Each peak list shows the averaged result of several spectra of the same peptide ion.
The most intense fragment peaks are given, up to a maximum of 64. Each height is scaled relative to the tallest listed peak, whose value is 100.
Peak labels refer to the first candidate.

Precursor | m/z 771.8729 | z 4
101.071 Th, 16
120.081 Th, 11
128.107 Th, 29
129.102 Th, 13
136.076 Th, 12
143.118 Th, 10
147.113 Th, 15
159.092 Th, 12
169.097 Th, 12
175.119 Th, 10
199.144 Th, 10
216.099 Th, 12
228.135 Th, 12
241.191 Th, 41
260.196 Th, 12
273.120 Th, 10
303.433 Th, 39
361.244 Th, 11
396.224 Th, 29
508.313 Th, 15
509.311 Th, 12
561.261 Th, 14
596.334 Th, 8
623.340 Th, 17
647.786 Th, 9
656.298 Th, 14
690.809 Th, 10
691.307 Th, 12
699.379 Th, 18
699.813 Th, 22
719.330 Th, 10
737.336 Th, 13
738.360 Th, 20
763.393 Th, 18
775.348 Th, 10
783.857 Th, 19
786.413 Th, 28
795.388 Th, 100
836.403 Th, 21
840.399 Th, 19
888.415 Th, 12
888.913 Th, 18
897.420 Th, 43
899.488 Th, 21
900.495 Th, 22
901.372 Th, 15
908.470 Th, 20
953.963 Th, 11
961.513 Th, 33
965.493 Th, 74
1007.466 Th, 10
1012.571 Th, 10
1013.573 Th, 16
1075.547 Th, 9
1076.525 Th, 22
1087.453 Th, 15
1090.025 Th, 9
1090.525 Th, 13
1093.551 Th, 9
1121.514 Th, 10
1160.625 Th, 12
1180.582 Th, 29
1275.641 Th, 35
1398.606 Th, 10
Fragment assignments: 101.07 is immonium Q, 120.08 is immonium F, 129.10 is y(1)-H2O, 147.11 is y(1), 159.09 is immonium W, 228.14 is internal-GLG, 260.20 is y(2), 273.12 is internal-SQG, 361.24 is y(3), 508.31 is y(4), 623.34 is y(5), 719.33 is b(6)-H2O, 737.34 is b(6), 738.36 is y(6), 795.39 is y(7), 836.40 is b(7), 908.47 is y(8), 965.49 is y(9), 1007.47 is b(9), 1075.55 is y(10)-H2O, 1076.53 is y(10)-NH3, 1093.55 is y(10), 1180.58 is y(11)
Best candidate: FDHHSIVGNN[Deamidated]WSPALN[Deamidated]ISQGLGDDFTLK
Assignment confidence: favoured, 70%
Next best: FDHHSIVGN[Deamidated]NWSPALN[Deamidated]ISQGLGDDFTLK - outside chance, 15%; FDHHSIVGN[Deamidated]N[Deamidated]WSPALNISQGLGDDFTLK - outside chance, 15%
The peaks do not settle the modification site.
Source protein: Ferrienterobactin receptor (fepA, P05825)

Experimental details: Biological source: Escherichia coli. Fragmentation: HCD.